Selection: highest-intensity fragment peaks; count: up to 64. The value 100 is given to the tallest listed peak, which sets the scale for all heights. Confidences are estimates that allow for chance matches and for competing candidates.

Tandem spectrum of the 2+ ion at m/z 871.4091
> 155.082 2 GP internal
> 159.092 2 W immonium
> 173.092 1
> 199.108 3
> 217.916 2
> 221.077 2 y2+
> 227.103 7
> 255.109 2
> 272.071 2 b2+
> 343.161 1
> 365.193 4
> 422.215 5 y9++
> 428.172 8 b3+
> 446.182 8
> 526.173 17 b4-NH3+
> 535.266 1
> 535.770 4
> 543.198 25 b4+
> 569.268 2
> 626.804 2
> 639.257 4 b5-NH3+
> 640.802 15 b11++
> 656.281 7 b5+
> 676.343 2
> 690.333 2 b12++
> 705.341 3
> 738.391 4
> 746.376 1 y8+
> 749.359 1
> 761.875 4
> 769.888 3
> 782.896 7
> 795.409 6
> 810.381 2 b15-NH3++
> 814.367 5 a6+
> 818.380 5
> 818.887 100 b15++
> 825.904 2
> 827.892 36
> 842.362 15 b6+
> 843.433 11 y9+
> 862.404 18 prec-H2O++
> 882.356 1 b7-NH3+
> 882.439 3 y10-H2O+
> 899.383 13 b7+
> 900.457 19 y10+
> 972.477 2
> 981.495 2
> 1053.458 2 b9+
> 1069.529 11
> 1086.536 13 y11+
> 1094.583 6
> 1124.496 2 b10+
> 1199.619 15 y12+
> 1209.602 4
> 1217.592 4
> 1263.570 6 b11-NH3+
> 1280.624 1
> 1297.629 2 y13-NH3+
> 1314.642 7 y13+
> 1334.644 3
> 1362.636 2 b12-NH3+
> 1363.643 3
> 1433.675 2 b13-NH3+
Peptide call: [Gln->pyro-Glu]-QC[Carbamidomethyl]RDLWGPGARVAADS
Match probability: 99%
PTMs: cyclisation to pyroglutamate on the N-terminus and carbamidomethylation on C2
Intensity explained: 69%
Bond coverage: 13 of 15
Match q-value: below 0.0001
From protein: Disintegrin and metalloproteinase domain-containing protein 8 (Adam8, Q05910)
Species: Mus musculus
Neutral mass: 1740.804 Da
Residues the ladder does not order: Q1-C2

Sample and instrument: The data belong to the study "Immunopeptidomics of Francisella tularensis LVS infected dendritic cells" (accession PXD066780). A protease was not used on the sample before the peptides were measured. Run on Q Exactive.